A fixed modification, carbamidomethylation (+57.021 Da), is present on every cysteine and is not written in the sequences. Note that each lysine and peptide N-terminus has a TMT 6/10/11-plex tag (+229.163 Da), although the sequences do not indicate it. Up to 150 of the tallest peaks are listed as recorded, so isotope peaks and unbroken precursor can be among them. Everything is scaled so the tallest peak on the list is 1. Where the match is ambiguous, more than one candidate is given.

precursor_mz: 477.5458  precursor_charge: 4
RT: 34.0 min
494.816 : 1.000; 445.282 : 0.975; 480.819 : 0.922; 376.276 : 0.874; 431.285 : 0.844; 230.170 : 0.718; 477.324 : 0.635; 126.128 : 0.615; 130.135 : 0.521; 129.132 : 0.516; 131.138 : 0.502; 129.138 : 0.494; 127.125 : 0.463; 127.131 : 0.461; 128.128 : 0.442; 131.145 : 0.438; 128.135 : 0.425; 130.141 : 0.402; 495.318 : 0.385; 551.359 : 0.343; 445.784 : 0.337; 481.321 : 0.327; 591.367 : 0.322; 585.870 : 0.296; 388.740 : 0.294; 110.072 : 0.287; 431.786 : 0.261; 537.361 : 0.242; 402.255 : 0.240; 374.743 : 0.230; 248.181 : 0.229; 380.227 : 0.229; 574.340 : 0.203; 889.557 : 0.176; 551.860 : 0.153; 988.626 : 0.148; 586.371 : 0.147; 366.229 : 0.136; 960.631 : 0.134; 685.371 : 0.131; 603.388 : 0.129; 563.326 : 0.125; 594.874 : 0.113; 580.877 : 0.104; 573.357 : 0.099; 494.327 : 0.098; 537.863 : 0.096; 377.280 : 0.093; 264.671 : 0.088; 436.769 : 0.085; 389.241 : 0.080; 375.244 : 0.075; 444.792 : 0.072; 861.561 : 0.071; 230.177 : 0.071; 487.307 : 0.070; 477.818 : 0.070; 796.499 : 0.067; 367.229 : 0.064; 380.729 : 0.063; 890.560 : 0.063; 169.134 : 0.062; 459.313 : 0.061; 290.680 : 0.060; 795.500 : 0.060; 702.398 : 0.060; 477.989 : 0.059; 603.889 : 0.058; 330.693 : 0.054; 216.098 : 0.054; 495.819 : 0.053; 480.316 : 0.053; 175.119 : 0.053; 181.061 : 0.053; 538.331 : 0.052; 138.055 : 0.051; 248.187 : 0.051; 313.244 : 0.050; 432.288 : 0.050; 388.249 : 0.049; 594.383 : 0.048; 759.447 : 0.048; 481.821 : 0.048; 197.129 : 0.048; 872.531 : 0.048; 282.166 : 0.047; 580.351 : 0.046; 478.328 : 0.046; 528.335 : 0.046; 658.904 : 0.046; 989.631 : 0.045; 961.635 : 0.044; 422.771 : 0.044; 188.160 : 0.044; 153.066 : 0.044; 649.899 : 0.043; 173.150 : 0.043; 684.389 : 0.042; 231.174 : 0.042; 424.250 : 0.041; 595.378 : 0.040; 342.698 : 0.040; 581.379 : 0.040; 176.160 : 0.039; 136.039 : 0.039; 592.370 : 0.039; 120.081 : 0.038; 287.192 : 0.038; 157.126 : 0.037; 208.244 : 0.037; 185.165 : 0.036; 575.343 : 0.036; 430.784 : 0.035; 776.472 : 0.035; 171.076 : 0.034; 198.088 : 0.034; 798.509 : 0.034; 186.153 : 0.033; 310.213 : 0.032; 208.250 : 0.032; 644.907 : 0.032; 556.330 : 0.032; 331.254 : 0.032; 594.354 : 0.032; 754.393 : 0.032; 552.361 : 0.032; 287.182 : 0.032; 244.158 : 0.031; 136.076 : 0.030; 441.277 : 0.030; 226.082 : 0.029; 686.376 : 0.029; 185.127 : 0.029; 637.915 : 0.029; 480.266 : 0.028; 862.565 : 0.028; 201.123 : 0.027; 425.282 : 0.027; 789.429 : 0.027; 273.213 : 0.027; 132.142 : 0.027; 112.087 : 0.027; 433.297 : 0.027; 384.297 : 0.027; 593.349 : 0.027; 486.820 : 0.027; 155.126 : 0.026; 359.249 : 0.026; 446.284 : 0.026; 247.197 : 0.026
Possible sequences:
- GHRPVLVLSQNTK - 99%
Mass error: +1.2 ppm
Peptide ends: one end was not made by the enzyme
Order taken from the database: P4-V5, N11-T12
Ion assignments:
- 376.276: y1
- 591.367: y3
- 287.192: b1
- 424.250: b2
- 580.351: b3
- 290.680: b3++
- 776.472: b5
- 388.740: b5++
- 889.557: b6
- 445.282: b6++
- 988.626: b7
- 494.816: b7++
- 551.359: b8++
- 594.874: b9++
- 658.904: b10++
- 359.249: y1-NH3
- 459.313: y2-H2O
- 573.357: y3-H2O
- 574.340: y3-NH3
- 287.182: y3-H2O++
- 702.398: y4-NH3
- 789.429: y5-NH3
- 563.326: b3-NH3
- 282.166: b3-NH3++
- 330.693: b4-NH3++
- 759.447: b5-NH3
- 380.227: b5-NH3++
- 872.531: b6-NH3
- 436.769: b6-NH3++
- 585.870: b9-H2O++
- 649.899: b10-H2O++
- 861.561: a6
- 960.631: a7
- 169.134: int PV-CO
- 197.129: int PV
- 198.088: int SQ-H2O
- 201.123: int LS
- 216.098: int SQ
- 310.213: int PVL
- 110.072: imm(H)
- 112.087: imm(R-NH3)
- 230.170: intact tag
- 126.128: reporter
- 127.125: reporter
- 127.131: reporter
- 128.128: reporter
- 128.135: reporter
- 129.132: reporter
- 129.138: reporter
- 130.135: reporter
- 130.141: reporter
- 131.138: reporter
- 131.145: reporter
- 132.142: reporter isotope
- 231.174: intact tag isotope
- 377.280: y1 isotope
- 380.729: b5-NH3++ isotope
- 389.241: b5++ isotope
- 445.784: b6++ isotope
- 446.284: b6++ 2nd isotope
- 495.318: b7++ isotope
- 495.819: b7++ 2nd isotope
- 551.860: b8++ isotope
- 552.361: b8++ 2nd isotope
- 575.343: y3-NH3 isotope
- 586.371: b9-H2O++ isotope
- 592.370: y3 isotope
- 595.378: b9++ isotope
- 862.565: a6 isotope
- 890.560: b6 isotope
- 961.635: a7 isotope
- 989.631: b7 isotope

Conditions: Sample from Homo sapiens. Digestion was done with trypsin. Instrument = Q Exactive HF; fragmentation = HCD.